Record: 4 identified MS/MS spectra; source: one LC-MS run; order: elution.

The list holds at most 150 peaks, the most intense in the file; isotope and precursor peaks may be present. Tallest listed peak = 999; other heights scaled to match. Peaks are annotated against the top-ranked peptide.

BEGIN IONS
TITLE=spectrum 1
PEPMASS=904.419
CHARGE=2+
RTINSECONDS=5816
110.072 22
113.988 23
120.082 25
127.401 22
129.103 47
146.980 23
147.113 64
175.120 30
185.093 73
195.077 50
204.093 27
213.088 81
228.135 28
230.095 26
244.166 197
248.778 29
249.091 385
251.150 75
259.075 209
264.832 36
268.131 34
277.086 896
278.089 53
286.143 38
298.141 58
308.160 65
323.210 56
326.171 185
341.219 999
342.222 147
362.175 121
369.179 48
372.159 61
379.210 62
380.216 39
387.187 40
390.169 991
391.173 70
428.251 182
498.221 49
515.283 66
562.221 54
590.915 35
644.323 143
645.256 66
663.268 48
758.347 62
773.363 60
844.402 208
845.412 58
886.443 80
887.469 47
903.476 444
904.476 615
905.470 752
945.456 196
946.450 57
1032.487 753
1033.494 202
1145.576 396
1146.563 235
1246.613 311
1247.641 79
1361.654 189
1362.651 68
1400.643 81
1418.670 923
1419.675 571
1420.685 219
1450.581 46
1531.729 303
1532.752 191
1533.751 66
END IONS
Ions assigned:
341.219  y3
390.169  b3
1418.670  y14
277.086  b2
1032.487  y10
1419.675  y14 13C
1145.576  y11
249.091  a2
1246.613  y12
1420.685  y14 13C2
259.075  b2-H2O
844.402  y8
1033.494  y10 13C
244.166  y2
945.456  y9
1361.654  y13
326.171  b3-CH4SO
428.251  y4
342.222  y3 13C
644.323  y6
362.175  a3
1400.643  y14-H2O
213.088  b2-CH4SO
185.093  int SP
391.173  b3 13C
1362.651  y13 13C
515.283  y5
645.256  b6-H2O
147.113  y1
758.347  b7-H2O
372.159  b3-H2O
773.363  y7
845.412  y8 13C
323.210  y3-H2O
562.221  b5
278.089  b2 13C
498.221  b5-CH4SO
369.179  int SSPP
663.268  b6
129.103  y1-H2O
387.187  int IGDT
286.143  int IGD
Top candidate: M[+15.9949]EIGDTLSTAEESSPPK
ID confidence: 99%
Modified residues: oxidation on M1 | Share of listed intensity explained: 73% | Backbone bonds with an ion: 15 of 16 | Taxon: Homo sapiens | Residues whose order the peaks leave open: M1-E2

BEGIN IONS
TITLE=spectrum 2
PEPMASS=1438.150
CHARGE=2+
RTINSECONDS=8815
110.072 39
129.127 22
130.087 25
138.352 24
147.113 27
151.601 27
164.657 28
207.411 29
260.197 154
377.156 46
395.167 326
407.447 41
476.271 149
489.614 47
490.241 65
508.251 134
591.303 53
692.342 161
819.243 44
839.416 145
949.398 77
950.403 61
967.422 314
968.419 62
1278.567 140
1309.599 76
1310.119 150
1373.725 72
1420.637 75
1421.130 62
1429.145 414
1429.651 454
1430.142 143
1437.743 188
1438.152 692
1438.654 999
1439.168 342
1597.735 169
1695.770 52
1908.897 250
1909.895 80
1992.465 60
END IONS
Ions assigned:
1438.654  prec(2+) 13C
1438.152  prec(2+)
1429.651  prec-H2O(2+) 13C
1429.145  prec-H2O(2+)
395.167  b3
967.422  b8
1908.897  y17
1597.735  y14
692.342  y6
260.197  y2
476.271  y4
839.416  y7
1430.142  prec-H2O(2+) 13C2
1278.567  b11
508.251  b4
1909.895  y17 13C
949.398  b8-H2O
1309.599  y23(2+)
490.241  b4-H2O
968.419  b8 13C
950.403  b8-H2O 13C
591.303  y5
377.156  b3-H2O
110.072  H immonium
147.113  y1
130.087  y1-NH3
Top candidate: EQHLSENEPVDTNSDNNLFTDTDLK
ID confidence: 90%
Modified residues: none | Share of listed intensity explained: 81% | Backbone bonds with an ion: 11 of 24 | Taxon: Homo sapiens | Residues whose order the peaks leave open: E1-Q2, S5-E8, P9-D11, T12-L18, T22-D23

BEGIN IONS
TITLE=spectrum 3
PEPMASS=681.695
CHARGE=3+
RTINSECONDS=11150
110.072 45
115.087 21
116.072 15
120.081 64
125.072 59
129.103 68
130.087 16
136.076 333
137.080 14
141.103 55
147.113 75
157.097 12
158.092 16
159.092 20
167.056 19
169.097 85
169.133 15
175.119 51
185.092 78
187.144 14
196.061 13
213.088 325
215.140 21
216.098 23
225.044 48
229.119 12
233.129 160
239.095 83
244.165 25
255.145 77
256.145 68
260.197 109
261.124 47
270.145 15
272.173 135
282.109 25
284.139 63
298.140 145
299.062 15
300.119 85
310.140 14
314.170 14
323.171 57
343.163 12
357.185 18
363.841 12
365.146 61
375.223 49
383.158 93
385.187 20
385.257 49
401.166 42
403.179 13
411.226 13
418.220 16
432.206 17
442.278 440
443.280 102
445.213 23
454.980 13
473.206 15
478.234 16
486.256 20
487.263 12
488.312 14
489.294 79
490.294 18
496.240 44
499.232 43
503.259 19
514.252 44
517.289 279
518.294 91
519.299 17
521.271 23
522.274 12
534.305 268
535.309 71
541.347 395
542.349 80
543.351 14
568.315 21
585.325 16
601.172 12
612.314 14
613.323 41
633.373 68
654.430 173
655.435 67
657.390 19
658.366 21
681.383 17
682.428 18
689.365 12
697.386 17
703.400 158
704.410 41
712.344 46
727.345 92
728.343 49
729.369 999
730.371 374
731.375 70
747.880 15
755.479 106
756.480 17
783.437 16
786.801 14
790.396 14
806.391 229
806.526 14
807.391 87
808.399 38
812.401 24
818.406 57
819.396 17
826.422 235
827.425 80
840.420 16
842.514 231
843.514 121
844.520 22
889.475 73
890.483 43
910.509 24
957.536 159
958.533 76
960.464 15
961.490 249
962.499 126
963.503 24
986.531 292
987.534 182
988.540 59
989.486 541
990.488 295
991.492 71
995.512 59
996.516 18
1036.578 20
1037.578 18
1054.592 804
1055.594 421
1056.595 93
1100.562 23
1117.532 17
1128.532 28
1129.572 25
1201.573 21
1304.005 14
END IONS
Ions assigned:
729.369  b6
1054.592  y10
989.486  b8
442.278  y4
1055.594  y10 13C
541.347  y5
730.371  b6 13C
136.076  Y immonium
213.088  int PD
990.488  b8 13C
517.289  b4
961.490  a8
826.422  b7
842.514  y8
654.430  y6
233.129  int PY-CO
957.536  y9
272.173  y2
962.499  a8 13C
843.514  y8 13C
755.479  y7
443.280  y4 13C
1056.595  y10 13C2
518.294  b4 13C
300.119  int PDS
542.349  y5 13C
827.425  b7 13C
489.294  a4
185.092  int PD-CO
255.145  y2-NH3
958.533  y9 13C
991.492  b8 13C2
731.375  b6 13C2
129.103  int VG-CO
655.435  y6 13C
120.081  F immonium
175.119  y1
385.257  y3
261.124  int PY
712.344  b6-NH3
514.252  int PDSTL
401.166  int PDST
613.323  int PDSTLV
282.109  int PDS-H2O
963.503  a8 13C2
844.520  y8 13C2
1201.573  b10
215.140  int TL
1036.578  y10-H2O
1037.578  y10-H2O 13C
490.294  a4 13C
519.299  b4 13C2
756.480  y7 13C
418.220  b3
158.092  y1-NH3
473.206  int PDPY
187.144  int TL-CO
310.140  int PDP
137.080  Y immonium 13C
543.351  y5 13C2
157.097  int VG
Top candidate: RFNVPDPYPDSTLVGLPR
ID confidence: 99%
Modified residues: none | Share of listed intensity explained: 69% | Backbone bonds with an ion: 14 of 17 | Taxon: Homo sapiens | Residues whose order the peaks leave open: R1-N3, P5-D6

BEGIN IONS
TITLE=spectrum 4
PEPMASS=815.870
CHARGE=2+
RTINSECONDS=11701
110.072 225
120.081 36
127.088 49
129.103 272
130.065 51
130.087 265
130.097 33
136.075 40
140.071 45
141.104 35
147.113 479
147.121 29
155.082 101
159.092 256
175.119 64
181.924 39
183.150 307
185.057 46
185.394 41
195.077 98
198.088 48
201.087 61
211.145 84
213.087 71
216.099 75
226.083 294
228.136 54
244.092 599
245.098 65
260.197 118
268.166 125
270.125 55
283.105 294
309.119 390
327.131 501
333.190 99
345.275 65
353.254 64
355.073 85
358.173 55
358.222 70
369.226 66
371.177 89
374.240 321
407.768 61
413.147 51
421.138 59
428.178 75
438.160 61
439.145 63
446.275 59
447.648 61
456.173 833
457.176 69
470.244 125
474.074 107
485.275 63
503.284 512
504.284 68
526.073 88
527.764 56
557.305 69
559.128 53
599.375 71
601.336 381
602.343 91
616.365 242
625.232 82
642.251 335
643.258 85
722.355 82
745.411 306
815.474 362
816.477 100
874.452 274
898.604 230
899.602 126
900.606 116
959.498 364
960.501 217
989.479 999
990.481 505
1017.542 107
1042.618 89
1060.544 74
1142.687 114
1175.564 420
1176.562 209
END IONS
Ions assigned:
989.479  y8
456.173  b4
244.092  int NE
503.284  y4
990.481  y8 13C
327.131  b3
147.113  y1
1175.564  y9
309.119  b3-H2O
642.251  b5
374.240  y3
745.411  y6
226.083  int NE-H2O
874.452  y7
129.103  y1-H2O
130.087  y1-NH3
159.092  W immonium
616.365  y5
1176.562  y9 13C
260.197  y2
195.077  b2-H2O
643.258  b5 13C
625.232  b5-NH3
428.178  a4
216.099  int TN
213.087  b2
457.176  b4 13C
504.284  y4 13C
245.098  int NE 13C
439.145  b4-NH3
485.275  y4-H2O
438.160  b4-H2O
228.136  int NL
198.088  int TN-H2O
Top candidate: [-17.0265]-QTNEWDEEIENLK
ID confidence: 99%
Modified residues: cyclisation to pyroglutamate on the N-terminus | Share of listed intensity explained: 62% | Backbone bonds with an ion: 11 of 12 | Taxon: Homo sapiens | Residues whose order the peaks leave open: Q1-T2

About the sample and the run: Sample species: Homo sapiens. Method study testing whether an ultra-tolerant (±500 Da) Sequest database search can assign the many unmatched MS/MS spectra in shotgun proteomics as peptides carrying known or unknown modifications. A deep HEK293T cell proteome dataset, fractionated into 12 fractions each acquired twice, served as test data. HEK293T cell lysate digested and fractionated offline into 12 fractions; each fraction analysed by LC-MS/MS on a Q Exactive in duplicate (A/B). Sample conditions: strain: HEK293T; material: cells; method: Q Exactive, data-dependent MS/MS. Protease for the digest: trypsin. Dissociation method: HCD.